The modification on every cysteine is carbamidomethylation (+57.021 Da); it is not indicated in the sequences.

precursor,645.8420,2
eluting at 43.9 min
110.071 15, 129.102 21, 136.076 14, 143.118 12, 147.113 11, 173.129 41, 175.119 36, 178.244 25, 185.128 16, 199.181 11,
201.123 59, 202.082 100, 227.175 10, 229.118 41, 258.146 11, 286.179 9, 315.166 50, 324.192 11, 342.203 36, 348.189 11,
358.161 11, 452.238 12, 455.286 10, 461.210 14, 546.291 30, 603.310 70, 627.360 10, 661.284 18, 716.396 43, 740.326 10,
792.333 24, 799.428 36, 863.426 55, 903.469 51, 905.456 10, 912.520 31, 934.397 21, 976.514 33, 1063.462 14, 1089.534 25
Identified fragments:
147.113,y1
348.189,y4
546.291,y6
603.310,y7
716.396,y8
863.426,y9
976.514,y10
202.082,b2
315.166,b3
129.102,y1-H2O
799.428,y9-CH4SO
912.520,y10-CH4SO
Proposed peptides:
- SNIIM[+15.9949]LGPTGSGK (near certain)
Modifications: oxidation on M5; Molecular formula: C54H95N15O19S; Monoisotopic mass: 1289.6649 Da; Precursor error: +3.5 ppm; Matched intensity: 46%; Cleavages seen: 8 of 12; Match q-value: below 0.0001; Observed mass: 1289.669 Da

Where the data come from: Organism of origin: Moorella thermoacetica ATCC 39073. Experimental condition: strain: ATCC 39073. The peptides come from proteins digested with trypsin. Which instrument and fragmentation? Orbitrap Fusion Lumos and HCD.